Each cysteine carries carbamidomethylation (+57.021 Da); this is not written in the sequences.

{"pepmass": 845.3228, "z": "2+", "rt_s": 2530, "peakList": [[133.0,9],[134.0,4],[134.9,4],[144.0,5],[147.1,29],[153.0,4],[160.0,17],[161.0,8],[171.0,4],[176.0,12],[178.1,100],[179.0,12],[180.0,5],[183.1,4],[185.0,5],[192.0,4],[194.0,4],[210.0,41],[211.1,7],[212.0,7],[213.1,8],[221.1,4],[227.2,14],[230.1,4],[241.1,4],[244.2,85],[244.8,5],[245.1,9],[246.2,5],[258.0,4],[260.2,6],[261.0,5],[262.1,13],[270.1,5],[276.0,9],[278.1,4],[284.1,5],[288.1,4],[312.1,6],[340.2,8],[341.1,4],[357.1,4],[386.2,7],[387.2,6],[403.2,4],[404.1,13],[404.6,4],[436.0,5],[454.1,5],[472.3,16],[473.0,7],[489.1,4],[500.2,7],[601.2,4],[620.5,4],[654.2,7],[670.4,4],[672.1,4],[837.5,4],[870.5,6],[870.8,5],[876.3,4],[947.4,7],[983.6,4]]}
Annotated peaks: 147.1 y1 +Q | 244.2 y2 +P | 404.1 y3 +C | 276.0 b2 +DC | 876.3 b8 | 947.4 b9 +A | 227.2 y2-NH3 | 386.2 y3-H2O | 500.2 y4-NH3 | 258.0 b2-H2O
Hits:
* DCPDGSDEAPEICPQ, probability 0.75

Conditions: Digestion was done with trypsin. The technique used to fragment the peptides was HCD. MS2 resolution: low (0.5 m/z tolerance).